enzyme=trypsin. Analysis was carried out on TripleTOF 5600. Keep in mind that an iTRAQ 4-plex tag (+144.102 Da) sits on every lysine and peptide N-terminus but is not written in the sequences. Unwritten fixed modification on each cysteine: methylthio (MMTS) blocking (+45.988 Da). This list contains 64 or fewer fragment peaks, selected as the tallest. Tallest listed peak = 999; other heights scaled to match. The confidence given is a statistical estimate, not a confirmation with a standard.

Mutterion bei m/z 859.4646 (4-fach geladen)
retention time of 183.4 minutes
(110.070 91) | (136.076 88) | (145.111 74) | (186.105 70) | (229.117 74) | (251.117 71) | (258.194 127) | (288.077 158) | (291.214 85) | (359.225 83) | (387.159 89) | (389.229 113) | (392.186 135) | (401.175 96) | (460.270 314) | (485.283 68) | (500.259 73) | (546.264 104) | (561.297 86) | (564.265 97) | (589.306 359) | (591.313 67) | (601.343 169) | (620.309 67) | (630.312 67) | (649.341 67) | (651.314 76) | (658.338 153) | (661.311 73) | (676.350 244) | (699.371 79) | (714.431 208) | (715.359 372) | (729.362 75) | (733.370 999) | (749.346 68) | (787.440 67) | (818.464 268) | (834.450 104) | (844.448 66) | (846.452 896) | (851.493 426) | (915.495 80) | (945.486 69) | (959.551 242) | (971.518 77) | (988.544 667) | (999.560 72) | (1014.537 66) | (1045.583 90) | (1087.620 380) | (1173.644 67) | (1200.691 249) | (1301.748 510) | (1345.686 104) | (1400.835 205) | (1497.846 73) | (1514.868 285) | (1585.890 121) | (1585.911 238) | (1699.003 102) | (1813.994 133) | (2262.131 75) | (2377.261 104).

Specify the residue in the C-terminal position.
R, arginine.

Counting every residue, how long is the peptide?
It contains 30 residues.

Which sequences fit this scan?
LMAESGLLVDGDLYDLANVTLVHHLNQALR (99%)

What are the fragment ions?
{"imm H": 110.070, "imm Y": 136.076, "whole tag": 145.111, "DL internal": 229.117, "b1": 258.194, "b2": 389.229, "DLY internal": 392.186, "b3": 460.270, "b4": 589.306, "y5": 601.343, "b5-H2O": 658.338, "b5": 676.350, "y6": 714.431, "b6-H2O": 715.359, "b6": 733.370, "a7": 818.464, "y7-NH3": 834.450, "b7": 846.452, "y7": 851.493, "b25+++": 945.486, "b8": 959.551, "y8-NH3": 971.518, "y8": 988.544, "y18++": 1045.583, "y9": 1087.620, "b10": 1173.644, "y10": 1200.691, "y11": 1301.748, "b12": 1345.686, "y12": 1400.835, "y13-NH3": 1497.846, "y13": 1514.868, "y14": 1585.890, "y15": 1699.003, "y16": 1813.994, "y21": 2377.261}